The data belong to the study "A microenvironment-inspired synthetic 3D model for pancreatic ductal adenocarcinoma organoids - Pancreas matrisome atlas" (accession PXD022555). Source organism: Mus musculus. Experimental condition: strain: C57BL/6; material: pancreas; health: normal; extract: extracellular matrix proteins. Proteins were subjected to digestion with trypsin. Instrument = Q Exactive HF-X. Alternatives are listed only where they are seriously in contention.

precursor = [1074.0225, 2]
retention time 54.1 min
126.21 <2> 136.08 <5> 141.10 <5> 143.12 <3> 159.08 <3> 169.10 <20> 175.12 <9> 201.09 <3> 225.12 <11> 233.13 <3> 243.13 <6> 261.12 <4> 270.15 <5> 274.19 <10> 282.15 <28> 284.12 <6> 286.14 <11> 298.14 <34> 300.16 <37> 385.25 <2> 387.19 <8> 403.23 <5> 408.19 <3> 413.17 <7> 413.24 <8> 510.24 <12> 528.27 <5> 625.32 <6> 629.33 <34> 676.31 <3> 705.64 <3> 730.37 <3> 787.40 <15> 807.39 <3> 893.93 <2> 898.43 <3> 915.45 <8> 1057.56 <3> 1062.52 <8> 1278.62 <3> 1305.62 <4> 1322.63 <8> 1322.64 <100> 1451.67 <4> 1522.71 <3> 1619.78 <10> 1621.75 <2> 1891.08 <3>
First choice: (fo)-ITGLDPAEPYFQGTPEEVR (highly likely, 90%)
Molecular formula: C96H143N23O33
Precursor error: +4.0 ppm
Matched intensity: 90%
Backbone bonds with an ion: 15 of 18
Protein: Pancreatic triacylglycerol lipase (Pnlip, Q6P8U6)
Species: Mus musculus
Order not shown by the fragments: I1-T2, P9-Y10, P15-E16
Labelled peaks:
136.08 imm. Y
141.10 PA-CO internal
159.08 TG internal
169.10 PA internal
175.12 y1
201.09 AE internal
225.12 b2-H2O
233.13 PY-CO internal
243.13 b2
261.12 PY internal
274.19 y2
282.15 b3-H2O
284.12 DPA internal
286.14 GLD internal
298.14 PAE internal
300.16 b3
385.25 a4
387.19 TGLD internal
403.23 y3
408.19 PYF internal
413.17 DPAE internal
413.24 b4
528.27 b5
625.32 b6
629.33 y5
730.37 y6
787.40 y7
807.39 b8-H2O
898.43 y8-NH3
915.45 y8
1062.52 y9
1305.62 y11-NH3
1322.64 y11
1451.67 y12
1522.71 y13
1619.78 y14